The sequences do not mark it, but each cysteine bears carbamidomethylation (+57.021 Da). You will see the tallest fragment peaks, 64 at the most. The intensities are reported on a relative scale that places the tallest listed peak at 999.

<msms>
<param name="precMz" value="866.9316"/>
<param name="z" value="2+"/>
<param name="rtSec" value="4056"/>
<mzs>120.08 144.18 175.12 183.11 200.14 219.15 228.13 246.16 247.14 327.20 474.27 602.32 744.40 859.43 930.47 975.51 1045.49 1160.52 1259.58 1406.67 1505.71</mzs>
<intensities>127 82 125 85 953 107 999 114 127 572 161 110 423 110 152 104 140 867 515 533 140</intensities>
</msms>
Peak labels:
175.12,y1 +R
246.16,y2 +A
602.32,y6
744.40,y8 +AA
859.43,y9 +D
930.47,y10 +A
1045.49,y11 +D
1160.52,y12 +N(deam)
1259.58,y13 +V
1505.71,y15 +VF
228.13,b2 +NI
327.20,b3 +V
474.27,b4 +F
200.14,a2
219.15,internal VF-CO
247.14,internal VF
120.08,Imm-F
Match: NIVFVN(deam)DADAAGVAEAR
Confidence: high
Formula: C74H117N21O27
Precursor mass error: +3.4 ppm
Share of listed intensity explained: 88%
Bond coverage: 11 of 16
Precursor neutral mass: 1731.849 Da
Residues the ladder does not order: N1-I2, G12-E15

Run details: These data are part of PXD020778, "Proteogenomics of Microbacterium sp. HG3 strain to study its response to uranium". The sample comes from Microbacterium sp. Conditions of this sample: strain: HG3. Digestion: trypsin. Spectrometer: Q Exactive HF.